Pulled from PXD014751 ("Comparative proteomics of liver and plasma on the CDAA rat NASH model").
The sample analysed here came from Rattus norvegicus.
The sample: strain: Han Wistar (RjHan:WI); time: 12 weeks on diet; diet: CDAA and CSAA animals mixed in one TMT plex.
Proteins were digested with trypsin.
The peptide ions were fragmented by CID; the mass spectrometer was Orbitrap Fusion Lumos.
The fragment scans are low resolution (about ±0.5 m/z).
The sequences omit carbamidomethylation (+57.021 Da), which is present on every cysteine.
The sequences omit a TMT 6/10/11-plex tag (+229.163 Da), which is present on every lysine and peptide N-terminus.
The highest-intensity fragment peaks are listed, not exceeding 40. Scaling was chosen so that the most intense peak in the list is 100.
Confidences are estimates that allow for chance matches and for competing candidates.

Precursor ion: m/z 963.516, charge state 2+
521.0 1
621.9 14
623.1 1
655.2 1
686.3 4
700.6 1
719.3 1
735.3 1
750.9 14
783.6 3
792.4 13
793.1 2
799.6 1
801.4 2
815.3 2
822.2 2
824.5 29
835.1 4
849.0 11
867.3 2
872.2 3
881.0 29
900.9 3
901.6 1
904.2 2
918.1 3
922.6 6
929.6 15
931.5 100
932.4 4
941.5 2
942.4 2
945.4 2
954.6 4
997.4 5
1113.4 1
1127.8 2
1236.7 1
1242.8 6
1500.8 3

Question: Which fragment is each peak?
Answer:
- y8, 997.4
- y11++ +KTQ, 792.4
- b2 +LK, 700.6
- b4 +TQ, 929.6
- b6 +PT, 1127.8
- b7 +D, 1242.8
- b7++, 621.9
- b9 +EE, 1500.8
- b9++, 750.9
- b10++ +M[+15.9949], 824.5
- b11++ +L, 881.0
- b3-H2O, 783.6
- precursor-H2O++, 954.6

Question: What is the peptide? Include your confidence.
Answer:
* LKTQPTDEEM[+15.9949]LF | secure

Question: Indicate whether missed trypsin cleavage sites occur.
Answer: 1 altogether: after K2.

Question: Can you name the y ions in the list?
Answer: y8 and y11.